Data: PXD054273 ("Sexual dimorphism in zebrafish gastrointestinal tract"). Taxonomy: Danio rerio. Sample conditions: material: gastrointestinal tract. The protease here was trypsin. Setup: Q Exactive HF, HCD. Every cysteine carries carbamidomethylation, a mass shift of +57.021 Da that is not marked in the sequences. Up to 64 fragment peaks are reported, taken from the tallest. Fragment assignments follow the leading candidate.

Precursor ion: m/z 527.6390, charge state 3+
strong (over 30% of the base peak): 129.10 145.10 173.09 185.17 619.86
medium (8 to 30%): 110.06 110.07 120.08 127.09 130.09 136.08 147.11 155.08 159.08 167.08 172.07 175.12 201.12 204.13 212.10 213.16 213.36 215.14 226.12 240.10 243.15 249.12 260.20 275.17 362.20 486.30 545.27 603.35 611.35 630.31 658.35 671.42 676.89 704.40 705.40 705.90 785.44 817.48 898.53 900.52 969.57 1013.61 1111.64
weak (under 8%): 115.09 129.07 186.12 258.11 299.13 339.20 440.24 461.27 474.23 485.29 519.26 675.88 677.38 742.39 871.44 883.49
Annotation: 129.10 = y1-H2O; 130.09 = y1-NH3; 147.11 = y1; 185.17 = a2; 213.16 = b2; 260.20 = y2; 485.29 = y9++; 486.30 = y4; 611.35 = y12-H2O++; 671.42 = y6; 675.88 = y13-H2O++; 898.53 = y8; 969.57 = y9; 1111.64 = y11
Proposed sequence: VIEQAAANLGKPELK
Reliability: 0.99
Modifications: none
Molecular formula: C70H121N19O22
Theoretical neutral mass: 1579.8934 Da
Share of listed intensity explained: 23%
Cleavages seen: 8 of 14
Protein match: Saccharopine dehydrogenase-like oxidoreductase (sccpdha.1, Q6DHB9)
Protein's organism: Danio rerio
Observed mass: 1579.895 Da
Residues whose order the peaks leave open: V1-I2, E3-Q4, N8-L9, G10-K11, P12-E13